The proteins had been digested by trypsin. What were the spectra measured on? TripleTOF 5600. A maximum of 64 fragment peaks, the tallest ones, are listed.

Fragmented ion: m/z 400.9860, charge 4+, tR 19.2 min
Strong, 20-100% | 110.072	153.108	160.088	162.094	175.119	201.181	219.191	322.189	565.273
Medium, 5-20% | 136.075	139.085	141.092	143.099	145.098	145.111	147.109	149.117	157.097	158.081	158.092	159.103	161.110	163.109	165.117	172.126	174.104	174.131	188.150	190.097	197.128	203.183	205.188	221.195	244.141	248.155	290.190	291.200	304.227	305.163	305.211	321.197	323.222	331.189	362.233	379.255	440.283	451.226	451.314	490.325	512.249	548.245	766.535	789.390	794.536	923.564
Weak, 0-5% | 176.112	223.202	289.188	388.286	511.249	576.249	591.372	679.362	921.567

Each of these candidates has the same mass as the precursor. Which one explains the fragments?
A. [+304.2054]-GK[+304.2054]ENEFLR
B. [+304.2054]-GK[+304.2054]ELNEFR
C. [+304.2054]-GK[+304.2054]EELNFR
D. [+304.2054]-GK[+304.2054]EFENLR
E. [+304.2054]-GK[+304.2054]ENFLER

Answer: B
How many b and y ions match? 4 for A, 7 for B, 5 for C, 4 for D and 4 for E.

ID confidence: confident, 99%
Ions assigned:
y1-NH3: 158.092
y1: 175.119
y2-NH3: 305.163
tag ion: 305.211
y2: 322.189
b1: 362.233
y3: 451.226
y4-NH3: 548.245
y4: 565.273
a2: 766.535
y6-H2O: 789.390
b2: 794.536
b3: 923.564